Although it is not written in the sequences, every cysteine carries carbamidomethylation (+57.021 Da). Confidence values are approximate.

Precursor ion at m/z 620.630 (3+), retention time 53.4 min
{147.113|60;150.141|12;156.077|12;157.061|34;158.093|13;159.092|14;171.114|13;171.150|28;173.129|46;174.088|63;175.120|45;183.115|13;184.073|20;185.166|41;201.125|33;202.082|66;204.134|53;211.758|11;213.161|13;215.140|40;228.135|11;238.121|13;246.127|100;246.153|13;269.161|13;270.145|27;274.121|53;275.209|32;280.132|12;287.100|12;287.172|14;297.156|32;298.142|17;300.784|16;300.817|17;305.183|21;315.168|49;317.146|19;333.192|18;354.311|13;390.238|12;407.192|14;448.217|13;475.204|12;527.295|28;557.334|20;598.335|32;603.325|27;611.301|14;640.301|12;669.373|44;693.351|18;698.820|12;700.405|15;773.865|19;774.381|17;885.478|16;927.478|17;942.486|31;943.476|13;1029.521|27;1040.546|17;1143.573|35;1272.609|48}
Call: NSLCIENSCIAAHDKK [high]
PTMs: only the fixed ones | Elemental formula: C75H126N24O27S2 | Theoretical neutral mass: 1858.8666 Da | Share of listed intensity explained: 39% | Bond coverage: 13 of 15 | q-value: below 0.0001 | Order not shown by the fragments: N1-S2, C9-I10
Peak assignments:
ion	m/z
y(1)	147.113
y(2)	275.209
y(3)	390.238
y(4)	527.295
y(5)	598.335
y(6)	669.373
y(8)	942.486
y(9)	1029.521
y(10)	1143.573
y(11)	1272.609
y(12)(2+)	693.351
b(2)	202.082
b(3)	315.168
b(4)	475.204
b(2)-H2O	184.073
b(3)-H2O	297.156
b(3)-NH3	298.142
a(2)	174.088
a(3)	287.172

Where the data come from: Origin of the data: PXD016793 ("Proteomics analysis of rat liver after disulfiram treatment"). Organism: Rattus norvegicus. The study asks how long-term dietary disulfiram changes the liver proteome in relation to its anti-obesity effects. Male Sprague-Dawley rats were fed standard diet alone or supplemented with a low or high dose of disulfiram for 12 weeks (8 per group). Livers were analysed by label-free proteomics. The proteins were cleaved with trypsin. Mass spectrometer Q Exactive, fragmentation HCD.